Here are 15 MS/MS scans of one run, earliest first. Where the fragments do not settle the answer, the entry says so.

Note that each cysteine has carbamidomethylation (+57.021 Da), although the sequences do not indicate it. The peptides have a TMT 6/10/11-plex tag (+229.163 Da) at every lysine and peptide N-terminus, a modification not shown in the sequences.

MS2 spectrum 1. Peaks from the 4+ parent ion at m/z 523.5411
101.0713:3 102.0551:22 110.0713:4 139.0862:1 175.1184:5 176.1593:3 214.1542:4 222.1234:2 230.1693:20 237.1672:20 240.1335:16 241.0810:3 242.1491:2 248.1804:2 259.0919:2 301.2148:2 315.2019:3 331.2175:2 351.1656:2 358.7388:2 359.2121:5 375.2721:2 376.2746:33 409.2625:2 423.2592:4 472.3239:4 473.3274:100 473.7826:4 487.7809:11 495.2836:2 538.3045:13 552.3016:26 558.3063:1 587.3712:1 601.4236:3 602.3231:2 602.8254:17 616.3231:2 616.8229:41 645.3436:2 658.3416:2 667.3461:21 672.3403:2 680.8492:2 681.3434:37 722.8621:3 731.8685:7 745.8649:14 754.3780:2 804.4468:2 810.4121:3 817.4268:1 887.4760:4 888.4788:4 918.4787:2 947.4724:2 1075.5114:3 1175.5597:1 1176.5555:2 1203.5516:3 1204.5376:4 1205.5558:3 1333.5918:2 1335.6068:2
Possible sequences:
1) IDALNTEELRTLCRR via the M+2 peak: likely, 80%
2) something unlisted: long shot, 20%
Annotated peaks:
- 102.0551: Imm-E
- 175.1184: y1
- 230.1693: tag ion
- 331.2175: y2
- 487.7809: y7^2
- 552.3016: y8^2
- 616.8229: y9^2
- 658.3416: y10-H2O^2
- 667.3461: y10^2

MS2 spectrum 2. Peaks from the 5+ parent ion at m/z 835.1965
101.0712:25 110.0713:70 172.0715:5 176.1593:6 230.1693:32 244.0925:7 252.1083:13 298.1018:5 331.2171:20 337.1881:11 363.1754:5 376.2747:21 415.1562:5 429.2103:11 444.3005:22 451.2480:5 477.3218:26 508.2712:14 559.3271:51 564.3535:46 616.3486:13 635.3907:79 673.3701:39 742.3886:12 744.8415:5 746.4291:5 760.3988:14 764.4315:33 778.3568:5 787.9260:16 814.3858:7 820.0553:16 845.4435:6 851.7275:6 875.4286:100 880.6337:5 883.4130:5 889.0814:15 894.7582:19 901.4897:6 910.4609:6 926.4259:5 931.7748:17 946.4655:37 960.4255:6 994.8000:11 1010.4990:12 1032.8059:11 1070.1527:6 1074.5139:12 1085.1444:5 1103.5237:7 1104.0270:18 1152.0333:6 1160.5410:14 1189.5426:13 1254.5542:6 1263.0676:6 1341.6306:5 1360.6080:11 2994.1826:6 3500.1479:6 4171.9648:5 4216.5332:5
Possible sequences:
1) TLN[+0.9840]GGSDAQDGNQPQHNGESNEDSKDNHEASTK via the M+2 peak: very likely, 90%
Cleavages seen: 24 of 32
Organism: Homo sapiens
Order taken from the database: G11-N12, P14-H16, G18-E19, S20-E22, S24-D26
Annotated peaks:
- 101.0712: Imm-Q
- 110.0713: Imm-H
- 172.0715: int(GN)
- 230.1693: tag ion
- 244.0925: int(QD)
- 252.1083: int(HN)
- 331.2171: b1
- 363.1754: int(PQH)
- 376.2747: y1
- 415.1562: int(QDGN)
- 444.3005: b2
- 451.2480: y6^2
- 477.3218: y2
- 508.2712: y7^2
- 559.3271: b3
- 564.3535: y3
- 616.3486: b4
- 635.3907: y4
- 673.3701: b5
- 742.3886: b6-H2O
- 746.4291: y5-H2O
- 760.3988: b6
- 764.4315: y5
- 787.9260: y10^2
- 845.4435: y11^2
- 875.4286: b7
- 894.7582: y20^3
- 901.4897: y6
- 946.4655: b8
- 1010.4990: y14^2
- 1032.8059: y24^3
- 1074.5139: b9
- 1103.5237: y16^2
- 1104.0270: y16^2 M+1
- 1152.0333: y17-NH3^2
- 1160.5410: y17^2
- 1189.5426: b10
- 1341.6306: y20^2
- 1360.6080: b12

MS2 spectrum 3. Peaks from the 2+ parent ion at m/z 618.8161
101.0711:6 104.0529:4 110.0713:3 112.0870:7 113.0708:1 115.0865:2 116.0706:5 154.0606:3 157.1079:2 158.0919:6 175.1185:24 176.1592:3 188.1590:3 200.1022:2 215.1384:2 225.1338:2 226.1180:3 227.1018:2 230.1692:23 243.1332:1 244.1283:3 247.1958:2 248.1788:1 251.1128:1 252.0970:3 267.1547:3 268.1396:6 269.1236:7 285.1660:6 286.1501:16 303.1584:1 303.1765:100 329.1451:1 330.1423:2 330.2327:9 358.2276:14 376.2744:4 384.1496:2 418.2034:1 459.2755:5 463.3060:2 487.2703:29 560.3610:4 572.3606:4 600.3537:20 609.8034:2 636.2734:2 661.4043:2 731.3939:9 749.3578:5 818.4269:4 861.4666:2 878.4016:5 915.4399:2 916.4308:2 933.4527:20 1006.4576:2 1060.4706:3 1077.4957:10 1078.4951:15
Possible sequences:
1) QEIMSDQR via the M+1 peak: near certain, 99%
Cleavages seen: 7 of 7
Organism: Homo sapiens
Order taken from the database: none
Annotated peaks:
- 101.0711: Imm-Q
- 104.0529: Imm-M
- 112.0870: Imm-R-NH3
- 157.1079: y1-H2O
- 158.0919: y1-NH3
- 175.1185: y1
- 215.1384: int(EI-CO)
- 230.1692: tag ion
- 243.1332: int(EI)
- 285.1660: y2-H2O
- 286.1501: y2-NH3
- 303.1765: y2
- 330.2327: a1
- 358.2276: b1
- 418.2034: y3
- 459.2755: a2
- 487.2703: b2
- 572.3606: a3
- 600.3537: b3
- 609.8034: parent-NH3^2
- 636.2734: y5
- 731.3939: b4
- 749.3578: y6
- 818.4269: b5
- 878.4016: y7
- 915.4399: b6-H2O
- 916.4308: b6-NH3
- 933.4527: b6

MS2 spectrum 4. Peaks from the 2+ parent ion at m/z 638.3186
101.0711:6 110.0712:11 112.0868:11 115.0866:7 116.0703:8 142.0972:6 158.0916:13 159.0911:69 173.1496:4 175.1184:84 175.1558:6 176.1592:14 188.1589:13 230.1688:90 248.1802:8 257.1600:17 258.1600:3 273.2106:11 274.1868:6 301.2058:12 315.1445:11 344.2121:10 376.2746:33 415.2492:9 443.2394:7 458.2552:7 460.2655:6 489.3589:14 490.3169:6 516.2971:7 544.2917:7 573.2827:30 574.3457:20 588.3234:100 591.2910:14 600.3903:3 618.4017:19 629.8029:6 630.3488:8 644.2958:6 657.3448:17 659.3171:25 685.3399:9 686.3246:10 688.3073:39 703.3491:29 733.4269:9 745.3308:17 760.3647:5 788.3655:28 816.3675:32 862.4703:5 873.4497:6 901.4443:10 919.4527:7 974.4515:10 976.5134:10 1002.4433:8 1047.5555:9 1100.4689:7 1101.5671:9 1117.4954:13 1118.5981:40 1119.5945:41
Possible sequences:
1) NNDN[+0.9840]GAWVR: near certain, 99%
Cleavages seen: 8 of 8
Organism: Homo sapiens
Order taken from the database: none
Annotated peaks:
- 112.0868: Imm-R-NH3
- 158.0916: y1-NH3
- 159.0911: Imm-W
- 175.1184: y1
- 230.1688: tag ion
- 257.1600: y2-NH3
- 274.1868: y2
- 315.1445: int(GAW)
- 344.2121: b1
- 443.2394: y3-NH3
- 458.2552: b2
- 460.2655: y3
- 573.2827: b3
- 588.3234: y5
- 629.8029: parent-NH3^2
- 686.3246: y6-NH3
- 688.3073: b4
- 703.3491: y6
- 745.3308: b5
- 816.3675: b6
- 974.4515: a7
- 1002.4433: b7

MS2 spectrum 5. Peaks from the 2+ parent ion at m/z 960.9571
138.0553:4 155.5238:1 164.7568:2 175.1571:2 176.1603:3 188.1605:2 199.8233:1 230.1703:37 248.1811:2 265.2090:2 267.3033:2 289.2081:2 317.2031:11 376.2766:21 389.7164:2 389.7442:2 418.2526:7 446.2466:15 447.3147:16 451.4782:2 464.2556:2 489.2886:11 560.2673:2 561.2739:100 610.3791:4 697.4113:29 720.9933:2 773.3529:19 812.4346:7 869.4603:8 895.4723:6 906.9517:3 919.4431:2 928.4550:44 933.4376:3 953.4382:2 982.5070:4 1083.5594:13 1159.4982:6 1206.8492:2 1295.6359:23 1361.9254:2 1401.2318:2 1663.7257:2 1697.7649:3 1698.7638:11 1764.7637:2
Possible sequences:
1) SEDPDTSM[+15.9949]DSYAK via the M+1 peak: near certain, 99%
Cleavages seen: 9 of 12
Organism: Homo sapiens
Order taken from the database: P4-D5, T6-M8
Annotated peaks:
- 230.1703: tag ion
- 289.2081: a1
- 317.2031: b1
- 376.2766: y1
- 418.2526: a2
- 446.2466: b2
- 447.3147: y2
- 561.2739: b3
- 610.3791: y3
- 697.4113: y4
- 773.3529: b5
- 812.4346: y5
- 895.4723: y6-CH4SO
- 928.4550: parent-CH4SO^2
- 982.5070: y7-CH4SO
- 1083.5594: y8-CH4SO
- 1159.4982: b9-CH4SO
- 1295.6359: y10-CH4SO

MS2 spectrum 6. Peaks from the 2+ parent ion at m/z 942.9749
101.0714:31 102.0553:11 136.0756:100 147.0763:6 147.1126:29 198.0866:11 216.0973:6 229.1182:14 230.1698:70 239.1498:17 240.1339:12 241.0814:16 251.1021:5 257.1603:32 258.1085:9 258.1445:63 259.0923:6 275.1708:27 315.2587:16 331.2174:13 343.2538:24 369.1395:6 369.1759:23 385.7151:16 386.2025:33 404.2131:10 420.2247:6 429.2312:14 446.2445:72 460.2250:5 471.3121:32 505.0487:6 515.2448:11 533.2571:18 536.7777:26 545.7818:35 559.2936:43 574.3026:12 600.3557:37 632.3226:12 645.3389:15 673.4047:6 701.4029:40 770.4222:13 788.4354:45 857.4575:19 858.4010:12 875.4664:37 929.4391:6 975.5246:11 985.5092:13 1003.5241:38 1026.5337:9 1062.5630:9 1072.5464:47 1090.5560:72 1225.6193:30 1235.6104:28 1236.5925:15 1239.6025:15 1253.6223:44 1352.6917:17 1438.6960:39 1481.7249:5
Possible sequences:
1) TDGAAPNVAPSDVGGGGGR via the M+1 peak: near certain, 99%
Cleavages seen: 9 of 18
Organism: Homo sapiens
Order taken from the database: G3-A4, P6-V8, P10-D12, G15-R19
Annotated peaks:
- 230.1698: tag ion
- 331.2174: b1
- 446.2445: b2
- 460.2250: y6
- 559.2936: y7
- 574.3026: b4
- 645.3389: b5
- 858.4010: y10
- 929.4391: y11
- 1026.5337: b9
- 1239.6025: y14
- 1438.6960: y17
- 1481.7249: b14

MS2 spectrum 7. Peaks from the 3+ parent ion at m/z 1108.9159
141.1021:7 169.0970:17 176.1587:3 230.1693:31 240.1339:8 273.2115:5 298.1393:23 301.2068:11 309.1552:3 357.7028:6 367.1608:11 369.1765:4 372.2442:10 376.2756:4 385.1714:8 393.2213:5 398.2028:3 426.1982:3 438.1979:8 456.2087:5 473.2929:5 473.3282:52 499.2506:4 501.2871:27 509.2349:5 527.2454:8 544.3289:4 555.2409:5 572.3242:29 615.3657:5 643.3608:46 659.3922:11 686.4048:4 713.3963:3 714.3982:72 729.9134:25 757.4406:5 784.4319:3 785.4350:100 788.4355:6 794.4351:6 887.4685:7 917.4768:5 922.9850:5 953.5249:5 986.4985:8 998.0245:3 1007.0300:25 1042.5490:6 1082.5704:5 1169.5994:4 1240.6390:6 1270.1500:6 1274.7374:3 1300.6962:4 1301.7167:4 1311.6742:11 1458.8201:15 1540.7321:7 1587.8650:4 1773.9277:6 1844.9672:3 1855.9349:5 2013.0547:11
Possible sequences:
1) AAEAAAAPAESAAPAAGEEPSKEEGEPK via the M+1 peak: very likely, 90%
Cleavages seen: 22 of 27
Order taken from the database: P8-A9, P14-A15, G17-E18, P20-S21, G25-E26
Annotated peaks:
- 141.1021: int(AP-CO)
- 169.0970: int(AP)
- 230.1693: tag ion
- 240.1339: int(AAP)
- 273.2115: a1
- 298.1393: int(PAE)
- 301.2068: b1
- 369.1765: int(APAE)
- 372.2442: b2
- 376.2756: y1
- 385.1714: int(PAES)
- 426.1982: int(PAAGE)
- 456.2087: int(PAESA)
- 473.2929: a3
- 473.3282: y2
- 501.2871: b3
- 527.2454: int(PAESAA)
- 544.3289: a4
- 555.2409: int(PAAGEE)
- 572.3242: b4
- 615.3657: a5
- 643.3608: b5
- 659.3922: y4
- 686.4048: a6
- 714.3982: b6
- 729.9134: y9^2
- 757.4406: a7
- 785.4350: b7
- 788.4355: y5
- 794.4351: y10^2
- 887.4685: y12^2
- 917.4768: y6
- 922.9850: y13^2
- 953.5249: b9
- 998.0245: y15-H2O^2
- 1007.0300: y15^2
- 1042.5490: y16^2
- 1082.5704: b10
- 1169.5994: b11
- 1240.6390: b12
- 1270.1500: y21^2
- 1274.7374: y7
- 1311.6742: b13
- 1458.8201: y9
- 1587.8650: y10
- 1773.9277: y12
- 1844.9672: y13
- 2013.0547: y15

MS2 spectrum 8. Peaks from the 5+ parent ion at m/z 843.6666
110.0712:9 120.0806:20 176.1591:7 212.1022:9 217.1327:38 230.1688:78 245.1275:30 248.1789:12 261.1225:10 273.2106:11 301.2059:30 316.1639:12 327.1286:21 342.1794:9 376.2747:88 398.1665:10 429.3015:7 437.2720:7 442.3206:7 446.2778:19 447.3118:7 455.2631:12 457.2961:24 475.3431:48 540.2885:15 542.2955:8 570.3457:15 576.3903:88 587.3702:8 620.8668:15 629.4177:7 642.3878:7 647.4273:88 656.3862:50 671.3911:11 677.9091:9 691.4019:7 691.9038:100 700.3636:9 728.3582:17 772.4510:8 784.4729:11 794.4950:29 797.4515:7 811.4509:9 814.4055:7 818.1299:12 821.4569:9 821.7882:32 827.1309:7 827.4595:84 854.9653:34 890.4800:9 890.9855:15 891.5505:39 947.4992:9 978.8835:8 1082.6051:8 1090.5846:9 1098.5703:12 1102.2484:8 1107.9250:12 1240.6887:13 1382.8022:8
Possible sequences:
1) APASKPETAAPNDANGTAKPPFLSGEN[+0.9840]PFATVK via the M+1 peak: toss-up, 50%
2) APASKPETAAPNDANGTAKPPFLSGENPFATVK via the M+2 peak: long shot, 35%
3) APASKPETAAPNDAN[+0.9840]GTAKPPFLSGENPFATVK via the M+1 peak: long shot, 5%
The extra dalton could be deamidation or an isotope peak.
Organism: Homo sapiens
Annotated peaks for the first candidate:
- 120.0806: Imm-F
- 212.1022: int(PN)
- 217.1327: int(PF-CO)
- 230.1688: tag ion
- 245.1275: int(PF)
- 273.2106: a1
- 301.2059: b1
- 316.1639: int(PFA)
- 327.1286: int(PND)
- 342.1794: int(PPF)
- 376.2747: y1
- 398.1665: int(APND)
- 429.3015: int(AK)
- 437.2720: y6-H2O^2
- 446.2778: y6^2
- 455.2631: int(PPFL)
- 457.2961: b5^2
- 475.3431: y2
- 542.2955: int(PPFLS)
- 570.3457: b7^2
- 576.3903: y3
- 587.3702: int(GTAK)
- 620.8668: b8^2
- 629.4177: y4-H2O
- 647.4273: y4
- 656.3862: b9^2
- 671.3911: int(SKPE)
- 691.9038: b10^2
- 794.4950: y5
- 797.4515: b12^2
- 827.4595: b19^3
- 854.9653: b13^2
- 890.4800: b14^2
- 890.9855: b14^2 M+1
- 891.5505: y6
- 947.4992: b15^2
- 978.8835: b23^3
- 1240.6887: b19^2
- 1382.8022: b10

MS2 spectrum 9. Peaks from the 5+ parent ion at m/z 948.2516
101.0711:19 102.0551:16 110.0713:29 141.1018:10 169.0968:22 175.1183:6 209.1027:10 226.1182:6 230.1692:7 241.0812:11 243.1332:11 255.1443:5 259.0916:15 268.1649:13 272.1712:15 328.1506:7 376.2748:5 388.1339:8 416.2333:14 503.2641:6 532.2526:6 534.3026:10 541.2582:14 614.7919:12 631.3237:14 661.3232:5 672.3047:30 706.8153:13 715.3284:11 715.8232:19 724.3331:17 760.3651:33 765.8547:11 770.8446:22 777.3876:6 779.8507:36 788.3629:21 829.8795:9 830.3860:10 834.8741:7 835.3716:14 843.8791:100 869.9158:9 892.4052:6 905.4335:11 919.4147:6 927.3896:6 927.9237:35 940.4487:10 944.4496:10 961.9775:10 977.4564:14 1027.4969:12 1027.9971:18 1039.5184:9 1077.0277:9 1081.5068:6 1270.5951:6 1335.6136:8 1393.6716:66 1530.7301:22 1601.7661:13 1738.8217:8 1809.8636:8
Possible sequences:
1) ADSQEPSHFDSQQPAVLEEEEVMIAHAHPQEVYNEYVPR via the M+2 peak: near certain, 99%
Cleavages seen: 29 of 38
Organism: Homo sapiens
Order taken from the database: A1-D2, P6-S7, L17-E18, P29-E31, N34-E35, Y36-V37
Annotated peaks:
- 101.0711: Imm-Q
- 102.0551: Imm-E
- 110.0713: Imm-H
- 141.1018: int(PA-CO)
- 169.0968: int(PA)
- 175.1183: y1
- 209.1027: int(AH)
- 226.1182: int(QP)
- 230.1692: tag ion
- 241.0812: int(EE-H2O)
- 243.1332: int(LE)
- 255.1443: y2-NH3
- 259.0916: int(EE)
- 268.1649: int(PAV)
- 272.1712: y2
- 388.1339: int(EEE)
- 416.2333: b2
- 503.2641: b3
- 532.2526: b8-H2O^2
- 534.3026: y4
- 541.2582: b8^2
- 614.7919: b9^2
- 631.3237: b4
- 672.3047: b10^2
- 706.8153: b11-H2O^2
- 715.8232: b11^2
- 760.3651: b5
- 770.8446: b12-H2O^2
- 777.3876: y6
- 779.8507: b12^2
- 834.8741: b13-H2O^2
- 835.3716: b13-NH3^2
- 843.8791: b13^2
- 869.9158: y14^2
- 892.4052: b14^2
- 905.4335: y15^2
- 919.4147: b15-NH3^2
- 927.9237: b15^2
- 940.4487: y7
- 944.4496: b7
- 961.9775: y16^2
- 977.4564: b16^2
- 1027.4969: y17^2
- 1027.9971: y17^2 M+1
- 1039.5184: y8
- 1077.0277: y18^2
- 1081.5068: b8
- 1270.5951: y21^2
- 1393.6716: y11
- 1530.7301: y12
- 1601.7661: y13
- 1738.8217: y14
- 1809.8636: y15

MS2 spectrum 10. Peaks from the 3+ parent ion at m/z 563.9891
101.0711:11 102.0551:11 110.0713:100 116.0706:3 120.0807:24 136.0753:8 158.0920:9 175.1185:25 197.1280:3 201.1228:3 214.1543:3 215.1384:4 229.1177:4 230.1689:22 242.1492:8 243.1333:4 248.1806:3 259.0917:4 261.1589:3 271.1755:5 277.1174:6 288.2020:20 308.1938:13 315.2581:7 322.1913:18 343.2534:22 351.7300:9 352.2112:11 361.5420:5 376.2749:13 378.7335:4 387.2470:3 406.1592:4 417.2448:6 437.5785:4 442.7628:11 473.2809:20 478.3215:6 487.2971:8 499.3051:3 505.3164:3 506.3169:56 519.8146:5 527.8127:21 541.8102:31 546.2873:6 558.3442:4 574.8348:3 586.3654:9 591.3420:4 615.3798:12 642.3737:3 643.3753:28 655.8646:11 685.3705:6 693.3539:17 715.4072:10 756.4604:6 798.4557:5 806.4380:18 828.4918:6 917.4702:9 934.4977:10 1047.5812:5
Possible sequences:
1) IYHLQLFEELR: near certain, 99%
Cleavages seen: 10 of 10
Organism: Homo sapiens
Order taken from the database: none
Annotated peaks:
- 101.0711: Imm-Q
- 102.0551: Imm-E
- 110.0713: Imm-H
- 120.0807: Imm-F
- 136.0753: Imm-Y
- 158.0920: y1-NH3
- 175.1185: y1
- 214.1543: int(LQ-CO)
- 215.1384: int(EL-CO)
- 230.1689: tag ion
- 242.1492: int(LQ)
- 243.1333: int(EL)
- 259.0917: int(EE)
- 261.1589: int(LF)
- 271.1755: y2-NH3
- 277.1174: int(FE)
- 288.2020: y2
- 315.2581: a1
- 322.1913: b3^2
- 343.2534: b1
- 378.7335: b4^2
- 406.1592: int(FEE)
- 417.2448: y3
- 442.7628: b5^2
- 478.3215: a2
- 499.3051: b6^2
- 506.3169: b2
- 546.2873: y4
- 615.3798: a3
- 643.3753: b3
- 693.3539: y5
- 756.4604: b4
- 806.4380: y6
- 917.4702: y7-NH3
- 934.4977: y7
- 1047.5812: y8

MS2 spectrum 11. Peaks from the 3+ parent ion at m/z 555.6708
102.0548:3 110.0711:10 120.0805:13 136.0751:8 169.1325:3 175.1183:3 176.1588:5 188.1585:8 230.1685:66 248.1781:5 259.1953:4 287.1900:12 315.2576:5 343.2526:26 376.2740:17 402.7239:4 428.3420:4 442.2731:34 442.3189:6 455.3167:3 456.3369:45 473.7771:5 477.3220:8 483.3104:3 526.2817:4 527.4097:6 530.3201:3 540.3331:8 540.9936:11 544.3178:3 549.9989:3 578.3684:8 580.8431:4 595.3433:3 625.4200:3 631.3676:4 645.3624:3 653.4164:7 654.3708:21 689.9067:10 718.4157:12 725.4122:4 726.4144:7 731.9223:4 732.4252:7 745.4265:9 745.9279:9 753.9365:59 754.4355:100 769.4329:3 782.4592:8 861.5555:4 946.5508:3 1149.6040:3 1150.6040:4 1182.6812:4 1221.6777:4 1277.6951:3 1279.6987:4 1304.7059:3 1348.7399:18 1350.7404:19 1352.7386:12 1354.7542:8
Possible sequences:
1) GPVGLEGLLTTK and a sodium ion in place of a proton (+21.982 Da), position not fixed by the fragments: toss-up, 40%
2) something unlisted: toss-up, 60%
Annotated peaks:
- 230.1685: tag ion
- 259.1953: a1
- 287.1900: b1
- 376.2740: y1
- 455.3167: a3
- 477.3220: y2
- 483.3104: b3
- 540.3331: b4
- 578.3684: y3
- 625.4200: a5
- 653.4164: b5
- 689.9067: y11^2
- 861.5555: y6
- 1182.6812: y9

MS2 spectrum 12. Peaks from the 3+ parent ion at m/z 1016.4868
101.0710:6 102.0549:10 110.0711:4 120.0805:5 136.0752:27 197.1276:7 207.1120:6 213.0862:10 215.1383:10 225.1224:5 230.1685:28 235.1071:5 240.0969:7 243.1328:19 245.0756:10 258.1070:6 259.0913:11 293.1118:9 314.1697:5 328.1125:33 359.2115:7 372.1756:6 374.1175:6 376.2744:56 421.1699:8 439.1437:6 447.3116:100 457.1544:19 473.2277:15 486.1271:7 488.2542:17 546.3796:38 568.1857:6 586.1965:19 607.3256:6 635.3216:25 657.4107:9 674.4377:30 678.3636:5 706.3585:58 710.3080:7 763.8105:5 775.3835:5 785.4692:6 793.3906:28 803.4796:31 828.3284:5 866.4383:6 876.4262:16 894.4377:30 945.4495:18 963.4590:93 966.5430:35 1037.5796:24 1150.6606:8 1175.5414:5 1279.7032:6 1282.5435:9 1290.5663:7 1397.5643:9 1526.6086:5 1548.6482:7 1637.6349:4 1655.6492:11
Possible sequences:
1) EEFASTCP[+15.9949]DDEEIELAYEQVAK: likely, 75%
2) something unlisted: long shot, 25%
Annotated peaks:
- 101.0710: Imm-Q
- 102.0549: Imm-E
- 120.0805: Imm-F
- 136.0752: Imm-Y
- 207.1120: int(AY-CO)
- 215.1383: int(EI-CO)
- 225.1224: int(EI-H2O)
- 230.1685: tag ion
- 235.1071: int(AY)
- 240.0969: int(EQ-H2O)
- 243.1328: int(EI)
- 245.0756: int(DE)
- 258.1070: int(EQ)
- 259.0913: int(EE)
- 293.1118: int(YE)
- 314.1697: int(ELA)
- 359.2115: b1
- 372.1756: int(EEI)
- 374.1175: int(DEE)
- 376.2744: y1
- 421.1699: int(YEQ)
- 447.3116: y2
- 488.2542: b2
- 546.3796: y3
- 607.3256: a3
- 635.3216: b3
- 657.4107: y4-NH3
- 674.4377: y4
- 678.3636: a4
- 706.3585: b4
- 775.3835: b5-H2O
- 785.4692: y5-H2O
- 793.3906: b5
- 803.4796: y5
- 866.4383: a6
- 876.4262: b6-H2O
- 894.4377: b6
- 966.5430: y6
- 1037.5796: y7
- 1150.6606: y8
- 1279.7032: y9
- 1282.5435: b9
- 1397.5643: b10
- 1526.6086: b11
- 1637.6349: b12-H2O
- 1655.6492: b12

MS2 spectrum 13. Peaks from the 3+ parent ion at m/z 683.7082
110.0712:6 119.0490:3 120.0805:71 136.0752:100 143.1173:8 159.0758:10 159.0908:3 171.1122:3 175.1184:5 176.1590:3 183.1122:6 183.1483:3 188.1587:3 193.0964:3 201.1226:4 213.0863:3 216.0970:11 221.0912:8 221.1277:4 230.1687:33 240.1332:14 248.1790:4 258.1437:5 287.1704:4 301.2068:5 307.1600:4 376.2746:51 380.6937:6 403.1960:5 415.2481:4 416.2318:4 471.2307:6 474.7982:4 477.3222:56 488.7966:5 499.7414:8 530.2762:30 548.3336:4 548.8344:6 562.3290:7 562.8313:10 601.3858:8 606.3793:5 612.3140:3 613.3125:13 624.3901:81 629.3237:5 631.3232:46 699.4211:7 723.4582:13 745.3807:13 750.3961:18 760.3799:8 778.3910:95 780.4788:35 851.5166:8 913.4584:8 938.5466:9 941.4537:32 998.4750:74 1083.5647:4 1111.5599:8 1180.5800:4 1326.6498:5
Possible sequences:
1) ANN[+0.9840]TFYGLSAGVFTK: toss-up, 60%
2) AN[+0.9840]NTFYGLSAGVFTK: toss-up, 40%
The site of the modification is ambiguous.
Organism: Homo sapiens
Annotated peaks for the first candidate:
- 120.0805: Imm-F
- 136.0752: Imm-Y
- 143.1173: int(GL-CO)
- 159.0758: int(SA)
- 171.1122: int(GL)
- 183.1122: int(LS-H2O)
- 193.0964: int(YG-CO)
- 201.1226: int(LS)
- 216.0970: int(SAG)
- 221.0912: int(YG)
- 230.1687: tag ion
- 240.1332: int(GLS-H2O)
- 258.1437: int(GLS)
- 301.2068: b1
- 376.2746: y1
- 415.2481: b2
- 477.3222: y2
- 530.2762: b3
- 606.3793: y3-H2O
- 613.3125: b4-H2O
- 624.3901: y3
- 631.3232: b4
- 723.4582: y4
- 750.3961: a5
- 760.3799: b5-H2O
- 778.3910: b5
- 780.4788: y5
- 851.5166: y6
- 913.4584: a6
- 938.5466: y7
- 941.4537: b6
- 998.4750: b7
- 1083.5647: a8
- 1111.5599: b8
- 1180.5800: b9-H2O
- 1326.6498: b11

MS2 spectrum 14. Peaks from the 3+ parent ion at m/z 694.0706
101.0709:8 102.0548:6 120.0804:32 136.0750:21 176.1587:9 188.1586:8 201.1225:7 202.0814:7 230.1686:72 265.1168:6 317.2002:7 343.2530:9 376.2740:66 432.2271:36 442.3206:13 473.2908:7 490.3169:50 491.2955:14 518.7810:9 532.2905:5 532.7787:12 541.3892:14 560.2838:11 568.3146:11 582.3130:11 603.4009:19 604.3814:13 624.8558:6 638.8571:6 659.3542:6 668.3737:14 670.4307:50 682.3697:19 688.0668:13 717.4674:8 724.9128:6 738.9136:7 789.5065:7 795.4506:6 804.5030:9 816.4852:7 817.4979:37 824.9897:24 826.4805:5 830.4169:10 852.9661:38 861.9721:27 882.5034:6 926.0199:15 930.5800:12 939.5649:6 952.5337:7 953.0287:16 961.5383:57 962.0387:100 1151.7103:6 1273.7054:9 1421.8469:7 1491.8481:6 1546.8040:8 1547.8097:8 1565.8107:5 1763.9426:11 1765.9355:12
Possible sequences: unidentified

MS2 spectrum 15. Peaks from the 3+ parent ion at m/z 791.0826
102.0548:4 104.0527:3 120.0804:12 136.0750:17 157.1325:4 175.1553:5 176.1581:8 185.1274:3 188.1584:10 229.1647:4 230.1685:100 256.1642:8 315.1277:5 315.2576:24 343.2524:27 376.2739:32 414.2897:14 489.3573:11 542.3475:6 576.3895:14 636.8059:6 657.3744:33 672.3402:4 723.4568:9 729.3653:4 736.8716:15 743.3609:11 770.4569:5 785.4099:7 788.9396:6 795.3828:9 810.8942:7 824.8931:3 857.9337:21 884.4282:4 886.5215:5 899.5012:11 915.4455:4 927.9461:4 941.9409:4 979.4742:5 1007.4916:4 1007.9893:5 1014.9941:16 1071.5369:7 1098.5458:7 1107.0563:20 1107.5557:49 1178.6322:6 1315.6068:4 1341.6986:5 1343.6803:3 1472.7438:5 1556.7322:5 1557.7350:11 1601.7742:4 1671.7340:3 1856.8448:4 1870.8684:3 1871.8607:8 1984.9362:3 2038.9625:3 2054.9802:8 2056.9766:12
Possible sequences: not identified

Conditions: The biological material was derived from Homo sapiens. For digestion, trypsin was used. Fragment spectra were generated by HCD and measured on Q Exactive.